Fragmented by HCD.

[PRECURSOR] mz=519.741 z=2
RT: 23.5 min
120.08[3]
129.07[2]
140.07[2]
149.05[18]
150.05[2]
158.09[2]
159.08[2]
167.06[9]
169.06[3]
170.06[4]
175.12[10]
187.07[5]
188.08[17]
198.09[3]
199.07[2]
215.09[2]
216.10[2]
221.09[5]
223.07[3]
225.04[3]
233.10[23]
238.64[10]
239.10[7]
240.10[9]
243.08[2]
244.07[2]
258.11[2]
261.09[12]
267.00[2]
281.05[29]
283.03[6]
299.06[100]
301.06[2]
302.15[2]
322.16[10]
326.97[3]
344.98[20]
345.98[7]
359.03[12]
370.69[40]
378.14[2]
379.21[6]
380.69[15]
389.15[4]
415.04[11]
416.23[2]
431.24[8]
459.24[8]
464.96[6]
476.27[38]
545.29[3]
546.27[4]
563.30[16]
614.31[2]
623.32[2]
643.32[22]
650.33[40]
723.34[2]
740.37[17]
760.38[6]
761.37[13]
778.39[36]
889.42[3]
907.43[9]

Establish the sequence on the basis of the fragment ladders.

Precursor m/z 519.741, charge 2+, neutral mass 1037.467 Da.

Take water plus a proton (19.018) as the start and read the y series from the C-terminus:
y1 175.12: +156.10 = R
y3 379.21: +204.09 = possibly F + G
y4 476.27: +97.06 = P
y5 563.30: +87.03 = S
y6 650.33: +87.03 = S
y7 778.39: +128.06 = Q
y8 907.43: +129.04 = E
What remains between the final y ion and the whole peptide (MH+)? 131.04 = M

The b series goes from the N-terminus, and its starting value is a proton (1.007):
b2 261.09: +260.08 = possibly E + M
b3 389.15: +128.06 = Q

Sequence with mass gaps: MEQSSP[204.09]R.

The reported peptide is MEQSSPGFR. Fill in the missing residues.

The gap of 204.09 is GF, calculated 204.090.
Whole peptide: calculated 1037.460 Da, measured 1037.467.

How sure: 0.99
Peak identities:
| m/z | ion |
|---|---|
| 175.12 | y1 |
| 379.21 | y3 |
| 476.27 | y4 |
| 238.64 | y4(2+) |
| 563.30 | y5 |
| 650.33 | y6 |
| 778.39 | y7 |
| 907.43 | y8 |
| 261.09 | b2 |
| 389.15 | b3 |
| 158.09 | y1-17 |
| 459.24 | y4-17 |
| 545.29 | y5-18 |
| 546.27 | y5-17 |
| 760.38 | y7-18 |
| 761.37 | y7-17 |
| 380.69 | y7-18(2+) |
| 889.42 | y8-18 |
| 243.08 | b2-18 |
| 233.10 | a2 |
| 302.15 | internal PGF |
| 120.08 | imm(F) |